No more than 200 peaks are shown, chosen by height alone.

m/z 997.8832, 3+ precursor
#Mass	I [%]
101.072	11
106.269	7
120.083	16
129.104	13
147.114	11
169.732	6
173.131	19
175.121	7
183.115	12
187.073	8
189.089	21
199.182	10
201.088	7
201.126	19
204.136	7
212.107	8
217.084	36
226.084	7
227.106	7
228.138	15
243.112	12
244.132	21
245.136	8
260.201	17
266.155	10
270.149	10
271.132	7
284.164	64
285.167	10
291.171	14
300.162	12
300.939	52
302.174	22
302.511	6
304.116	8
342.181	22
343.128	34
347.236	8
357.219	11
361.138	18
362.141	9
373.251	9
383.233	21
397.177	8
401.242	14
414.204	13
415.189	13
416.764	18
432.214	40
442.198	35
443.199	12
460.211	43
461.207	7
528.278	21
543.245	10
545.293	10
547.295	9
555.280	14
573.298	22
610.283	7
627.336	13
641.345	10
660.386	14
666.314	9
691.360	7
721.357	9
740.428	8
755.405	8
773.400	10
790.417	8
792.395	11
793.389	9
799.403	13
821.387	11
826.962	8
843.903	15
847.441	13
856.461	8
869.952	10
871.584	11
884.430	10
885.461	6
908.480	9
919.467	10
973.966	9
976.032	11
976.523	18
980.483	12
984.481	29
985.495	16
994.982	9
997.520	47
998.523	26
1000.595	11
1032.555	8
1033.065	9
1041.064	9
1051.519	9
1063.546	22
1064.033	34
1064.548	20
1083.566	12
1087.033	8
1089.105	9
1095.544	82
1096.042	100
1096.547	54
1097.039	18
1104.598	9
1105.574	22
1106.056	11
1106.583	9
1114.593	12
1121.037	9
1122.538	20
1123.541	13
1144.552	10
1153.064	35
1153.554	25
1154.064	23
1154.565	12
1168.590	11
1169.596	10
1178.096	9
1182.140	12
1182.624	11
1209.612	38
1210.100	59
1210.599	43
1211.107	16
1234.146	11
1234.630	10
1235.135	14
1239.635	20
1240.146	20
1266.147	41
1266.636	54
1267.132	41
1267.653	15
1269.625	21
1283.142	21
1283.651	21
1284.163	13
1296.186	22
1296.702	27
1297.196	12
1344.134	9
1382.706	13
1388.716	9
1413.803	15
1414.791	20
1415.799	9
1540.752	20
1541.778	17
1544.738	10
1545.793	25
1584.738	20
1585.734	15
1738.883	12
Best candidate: ISTVIDADIILVLDEGQLVGQGTHEDLK
Estimated confidence: 0.90
Mods: none
Formula: C131H219N33O46
Precursor mass error: +15.6 ppm
Explained intensity: 17%
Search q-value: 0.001
From protein: ABC transporter ATP-binding protein (RAK27_01385, A0AAW9JX76)
Protein positions: 527-554
Species: Carnobacterium maltaromaticum
Precursor neutral mass: 2990.628 Da
Interpreted peaks:
immonium Q	101.072
y1-H2O	129.104
y1	147.114
a2	173.131
b2-H2O	183.115
b2	201.126
y2	260.201
b3-H2O	284.164
b3-H2O isotope	285.167
b3	302.174
y3-H2O	357.219
a4	373.251
b4-H2O	383.233
b4	401.242
y13^2+	691.360
y7	799.403
y16^2+	869.952
y17^2+	919.467
y18^2+	976.032
y9	984.481
y19^2+	1032.555
y19^2+ isotope	1033.065
y10	1083.566
y20^2+	1089.105
y22^2+	1182.140
y23^2+	1239.635
y23^2+ isotope	1240.146
y24^2+	1296.186
y16	1738.883

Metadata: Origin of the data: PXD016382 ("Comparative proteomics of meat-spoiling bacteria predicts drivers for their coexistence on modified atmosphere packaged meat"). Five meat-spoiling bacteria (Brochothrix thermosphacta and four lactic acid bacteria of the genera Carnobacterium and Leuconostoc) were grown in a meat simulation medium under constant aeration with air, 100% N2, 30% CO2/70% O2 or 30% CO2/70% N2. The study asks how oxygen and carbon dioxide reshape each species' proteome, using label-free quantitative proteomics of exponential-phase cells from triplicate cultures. The sample: material: bacterial cells; medium: meat simulation medium; time: exponential growth phase. Protease for the digest: trypsin. Acquired on Q Exactive HF-X with HCD.